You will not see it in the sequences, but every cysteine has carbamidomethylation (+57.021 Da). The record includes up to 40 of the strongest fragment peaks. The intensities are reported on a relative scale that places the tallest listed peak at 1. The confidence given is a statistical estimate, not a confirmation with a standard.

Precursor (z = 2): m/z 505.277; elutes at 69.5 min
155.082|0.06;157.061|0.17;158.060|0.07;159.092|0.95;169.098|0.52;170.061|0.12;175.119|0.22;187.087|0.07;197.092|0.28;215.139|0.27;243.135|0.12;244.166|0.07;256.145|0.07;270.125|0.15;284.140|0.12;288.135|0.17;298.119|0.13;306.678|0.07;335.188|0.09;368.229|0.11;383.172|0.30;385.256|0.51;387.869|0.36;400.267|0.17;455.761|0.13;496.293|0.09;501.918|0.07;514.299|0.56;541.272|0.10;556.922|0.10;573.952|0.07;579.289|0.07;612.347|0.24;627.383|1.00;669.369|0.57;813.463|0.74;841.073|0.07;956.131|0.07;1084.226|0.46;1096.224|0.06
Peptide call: (ac)-GPWLEPLR
Certainty: 85%
Modified residues: acetylation on the N-terminus; Formula: C48H72N12O12; Explained intensity: 63%; Bond coverage: 6 of 7; Protein: Photosystem II CP43 reaction center protein (psbC, P10898); Protein positions: 351-358; Taxon: Chlamydomonas reinhardtii; Observed mass: 1008.539 Da
Fragment ions: 159.092 (immonium W), 169.098 (a_2), 175.119 (y_1), 197.092 (b_2), 215.139 (int(LE-CO)), 243.135 (int(LE)), 256.145 (int(PW-CO)), 284.140 (int(PW)), 368.229 (y_3-NH3), 383.172 (b_3), 385.256 (y_3), 455.761 (y_7^2), 496.293 (y_4-H2O), 514.299 (y_4), 627.383 (y_5), 813.463 (y_6)

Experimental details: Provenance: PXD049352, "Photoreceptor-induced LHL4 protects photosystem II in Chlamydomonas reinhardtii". Species of origin: Chlamydomonas reinhardtii. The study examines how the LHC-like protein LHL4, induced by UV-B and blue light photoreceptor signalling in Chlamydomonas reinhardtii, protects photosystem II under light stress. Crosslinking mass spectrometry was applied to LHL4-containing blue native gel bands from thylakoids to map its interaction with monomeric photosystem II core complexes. Mildly lysed cells crosslinked with DMTMM, thylakoids purified and separated by BN-PAGE; LHL4 bands excised, re-crosslinked, in-gel digested; 180 min LC gradient, Orbitrap Exploris 480, stepped HCD, charge 3-8. The enzyme used for digestion was trypsin. MS used: Orbitrap Exploris 480.